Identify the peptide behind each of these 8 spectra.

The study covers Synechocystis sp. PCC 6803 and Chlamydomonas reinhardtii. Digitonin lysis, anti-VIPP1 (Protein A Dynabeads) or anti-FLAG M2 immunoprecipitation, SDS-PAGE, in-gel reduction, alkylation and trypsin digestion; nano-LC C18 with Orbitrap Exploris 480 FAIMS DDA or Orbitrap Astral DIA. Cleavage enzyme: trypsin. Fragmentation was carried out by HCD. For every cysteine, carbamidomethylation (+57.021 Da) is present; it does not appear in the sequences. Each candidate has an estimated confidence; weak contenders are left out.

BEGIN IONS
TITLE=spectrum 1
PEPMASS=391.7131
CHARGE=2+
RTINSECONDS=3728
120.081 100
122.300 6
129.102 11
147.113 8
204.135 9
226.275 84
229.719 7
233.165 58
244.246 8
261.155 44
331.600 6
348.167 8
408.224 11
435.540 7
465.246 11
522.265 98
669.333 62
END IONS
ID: LFGGFGGK
Estimated probability: 99%
Runners-up: none close
Formula: C38H55N9O9 | Calculated mass: 781.4123 Da | Protein: Uncharacterized protein (CHLRE_11g467692v5, A0A2K3D7P9) | Measured neutral mass: 781.412 Da | Stretches of unproven order: none
Peak annotations:
120.081: F immonium
129.102: y1-H2O
147.113: y1
204.135: y2
233.165: a2
261.155: b2
408.224: y4
465.246: y5
522.265: b5
669.333: y7

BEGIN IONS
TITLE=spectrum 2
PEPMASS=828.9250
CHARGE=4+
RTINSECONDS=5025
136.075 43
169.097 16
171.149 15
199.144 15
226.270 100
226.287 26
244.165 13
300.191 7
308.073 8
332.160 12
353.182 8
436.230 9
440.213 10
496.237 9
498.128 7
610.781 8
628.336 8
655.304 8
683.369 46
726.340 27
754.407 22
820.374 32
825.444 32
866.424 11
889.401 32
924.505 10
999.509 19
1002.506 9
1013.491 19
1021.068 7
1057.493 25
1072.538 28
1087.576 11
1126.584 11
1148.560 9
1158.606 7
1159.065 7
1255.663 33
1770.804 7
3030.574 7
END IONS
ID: VVTLSAADNQVAPPSASSQAYPAYVAAPAAEAPK
Estimated probability: 90%
Runners-up: none close
Formula: C147H230N38O49 | Calculated mass: 3311.6674 Da | Protein: GBF-interacting protein 1 N-terminal domain-containing protein (CHLRE_09g397549v5, A0A2K3DEQ6) | Measured neutral mass: 3311.671 Da | Stretches of unproven order: L4-Q10, V11-A12, P13-Y21, P28-A32, P33-K34
Peak annotations:
136.075: Y immonium
169.097: internal AP
171.149: a2
199.144: b2
244.165: y2
300.191: b3
332.160: internal AYP
353.182: internal APPS
440.213: internal PPSAS
628.336: y13²⁺
683.369: y7
754.407: y8
825.444: y9
924.505: y10
999.509: b10
1072.538: y22²⁺
1087.576: y11
1158.606: y12
1255.663: y13

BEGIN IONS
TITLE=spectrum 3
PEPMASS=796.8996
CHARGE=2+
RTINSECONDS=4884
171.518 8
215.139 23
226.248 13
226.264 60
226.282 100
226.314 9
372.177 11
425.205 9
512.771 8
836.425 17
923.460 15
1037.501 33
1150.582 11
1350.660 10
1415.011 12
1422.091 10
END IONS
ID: EIEALNSGTGGLFER
Estimated probability: 90%
Runners-up: none close
Formula: C68H109N19O25 | Calculated mass: 1591.7842 Da | Protein: Thioredoxin domain-containing protein (CHLRE_02g142351v5, A0A2K3E434) | Measured neutral mass: 1591.785 Da | Stretches of unproven order: E1-I2, G8-R15
Peak annotations:
215.139: a2
372.177: b3
425.205: b4-H2O
836.425: y8
923.460: y9
1037.501: y10
1150.582: y11
1350.660: y13

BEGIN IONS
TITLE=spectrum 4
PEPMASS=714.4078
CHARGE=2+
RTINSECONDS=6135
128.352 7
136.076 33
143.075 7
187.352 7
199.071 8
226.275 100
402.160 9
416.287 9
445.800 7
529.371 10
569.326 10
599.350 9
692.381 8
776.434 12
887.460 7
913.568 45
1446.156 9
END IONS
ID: ESANIGDVIIAVVK
Estimated probability: 90%
Runners-up: none close
Formula: C63H110N16O21 | Calculated mass: 1426.8031 Da | Protein: Large ribosomal subunit protein uL14c (rpl14, P11094) | Measured neutral mass: 1426.801 Da | Stretches of unproven order: E1-N4, G6-I9, A11-K14
Peak annotations:
199.071: b2-H2O
402.160: b4
416.287: y4
529.371: y5
913.568: y9

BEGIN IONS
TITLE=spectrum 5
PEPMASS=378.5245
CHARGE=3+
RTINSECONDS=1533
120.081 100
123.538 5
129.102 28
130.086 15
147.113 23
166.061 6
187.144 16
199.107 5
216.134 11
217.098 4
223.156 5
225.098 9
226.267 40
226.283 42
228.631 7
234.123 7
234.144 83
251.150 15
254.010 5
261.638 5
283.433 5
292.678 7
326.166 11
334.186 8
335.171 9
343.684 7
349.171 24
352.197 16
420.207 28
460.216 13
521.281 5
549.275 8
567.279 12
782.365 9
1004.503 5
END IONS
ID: TLHSQFADSK
Estimated probability: 99%
Runners-up: none close
Formula: C49H76N14O17 | Calculated mass: 1132.5513 Da | Protein: 3-hydroxybutyryl-CoA dehydrogenase (CHLRE_12g534350v5, A0A2K3D509) | Measured neutral mass: 1132.552 Da | Stretches of unproven order: T1-L2, S4-F6
Peak annotations:
120.081: F immonium
129.102: y1-H2O
130.086: y1-NH3
147.113: y1
187.144: a2
216.134: y2-H2O
223.156: internal LH-CO
225.098: internal HS
234.144: y2
251.150: internal LH
334.186: b3-H2O
349.171: y3
352.197: b3
420.207: y4
460.216: y8²⁺
549.275: b5-H2O
567.279: p²⁺
782.365: y7

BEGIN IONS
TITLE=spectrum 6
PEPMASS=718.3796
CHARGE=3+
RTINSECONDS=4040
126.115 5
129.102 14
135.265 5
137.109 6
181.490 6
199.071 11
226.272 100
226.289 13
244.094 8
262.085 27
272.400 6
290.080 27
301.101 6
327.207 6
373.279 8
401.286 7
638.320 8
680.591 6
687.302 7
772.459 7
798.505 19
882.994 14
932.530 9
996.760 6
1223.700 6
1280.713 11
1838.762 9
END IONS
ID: CEVDGAIKGPEGAAPQTVLIK
Estimated probability: 90%
Runners-up: none close
Formula: C93H157N25O31S | Calculated mass: 2152.1198 Da | Protein: Eukaryotic translation initiation factor 3 subunit 7 (CHLRE_05g242300v5, A0A2K3DSI2) | Measured neutral mass: 2152.117 Da | Stretches of unproven order: C1-E2, D4-K8, P10-A14, P15-V18, L19-K21
Peak annotations:
129.102: y1-H2O
244.094: internal DGA
262.085: a2
290.080: b2
373.279: y3
798.505: y7
882.994: y18²⁺
932.530: y19²⁺
1223.700: y12
1280.713: y13

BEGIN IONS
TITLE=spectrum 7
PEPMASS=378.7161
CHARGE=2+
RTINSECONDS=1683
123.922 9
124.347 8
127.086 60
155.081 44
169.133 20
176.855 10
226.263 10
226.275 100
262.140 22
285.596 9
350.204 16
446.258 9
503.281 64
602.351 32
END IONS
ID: GPVGAIDK
Estimated probability: 99%
Runners-up: none close
Formula: C33H57N9O11 | Calculated mass: 755.4178 Da | Measured neutral mass: 755.418 Da | Stretches of unproven order: A5-I6, D7-K8
Peak annotations:
127.086: a2
155.081: b2
262.140: y2
350.204: y7²⁺
446.258: y4
503.281: y5
602.351: y6

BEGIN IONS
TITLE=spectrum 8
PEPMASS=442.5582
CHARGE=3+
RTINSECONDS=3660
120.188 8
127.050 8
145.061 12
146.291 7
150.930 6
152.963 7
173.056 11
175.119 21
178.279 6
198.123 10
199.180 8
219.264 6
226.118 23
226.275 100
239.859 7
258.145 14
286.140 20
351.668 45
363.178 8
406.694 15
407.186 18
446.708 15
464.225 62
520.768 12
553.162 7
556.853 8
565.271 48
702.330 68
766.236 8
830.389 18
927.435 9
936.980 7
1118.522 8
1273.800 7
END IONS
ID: DGLLPQHGFADR
Estimated probability: 99%
Runners-up: none close
Formula: C58H88N18O18 | Calculated mass: 1324.6524 Da | Protein: Glucose-6-phosphate 1-epimerase (CHLRE_05g234651v5, A0A2K3DSM7) | Measured neutral mass: 1324.653 Da | Stretches of unproven order: D1-G2, G8-D11
Peak annotations:
145.061: a2
173.056: b2
175.119: y1
198.123: internal PQ-CO
226.118: internal PQ
258.145: a3
286.140: b3
351.668: y6²⁺
363.178: internal PQH
406.694: y7-H2O²⁺
407.186: y7-NH3²⁺
464.225: y8²⁺
520.768: y9²⁺
565.271: y5
702.330: y6
830.389: y7
927.435: y8